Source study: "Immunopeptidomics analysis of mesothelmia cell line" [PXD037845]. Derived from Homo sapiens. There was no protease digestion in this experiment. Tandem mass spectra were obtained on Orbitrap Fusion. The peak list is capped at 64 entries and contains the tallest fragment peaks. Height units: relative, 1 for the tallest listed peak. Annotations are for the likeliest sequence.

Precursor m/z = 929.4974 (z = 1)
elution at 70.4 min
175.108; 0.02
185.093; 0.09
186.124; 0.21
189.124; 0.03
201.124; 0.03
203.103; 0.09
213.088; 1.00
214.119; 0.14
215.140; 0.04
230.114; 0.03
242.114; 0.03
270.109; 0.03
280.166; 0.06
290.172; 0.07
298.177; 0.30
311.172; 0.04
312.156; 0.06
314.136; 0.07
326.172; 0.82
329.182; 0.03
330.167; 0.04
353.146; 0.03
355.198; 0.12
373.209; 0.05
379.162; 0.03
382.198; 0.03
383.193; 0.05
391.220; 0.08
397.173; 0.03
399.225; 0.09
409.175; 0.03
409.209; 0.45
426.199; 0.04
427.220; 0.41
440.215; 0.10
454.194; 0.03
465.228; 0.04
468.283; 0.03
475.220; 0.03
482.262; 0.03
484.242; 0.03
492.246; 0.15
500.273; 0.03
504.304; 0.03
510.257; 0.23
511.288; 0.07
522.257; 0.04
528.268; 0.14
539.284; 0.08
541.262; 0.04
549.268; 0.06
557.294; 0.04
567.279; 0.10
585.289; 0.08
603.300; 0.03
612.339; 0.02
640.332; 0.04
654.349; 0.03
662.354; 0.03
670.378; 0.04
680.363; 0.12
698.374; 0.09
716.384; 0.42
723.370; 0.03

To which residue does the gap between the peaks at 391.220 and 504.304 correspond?
Between the peaks lies a gap of 113.084, matching leucine or isoleucine (L/I), for which the residue mass is 113.084.

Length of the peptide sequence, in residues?
Residue count: 9.

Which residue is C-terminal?
Leucine or isoleucine (L/I)

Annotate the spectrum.
ion	m/z
y2 +GL	189.124
y3 +T	290.172
y4 +T	391.220
y5 +I	504.304
y7 +PD	716.384
b2 +NV	214.119
b3 +P	311.172
b4 +D	426.199
b5 +I	539.284
b6 +T	640.332
y4-H2O	373.209
y7-H2O	698.374
b4-NH3	409.175
b5-NH3	522.257
b7-H2O	723.370
a2	186.124
a5	511.288
a6	612.339
VPD internal	312.156
PDI internal	326.172
DIT internal	330.167
PDIT internal	427.220
PDITT internal	528.268
PDITTG internal	585.289

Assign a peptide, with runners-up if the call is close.
NVPDITTGL (99%)

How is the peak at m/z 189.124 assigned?
The identity of the m/z 189.124 peak is y2: the last 2 residues (GL), charge 1+.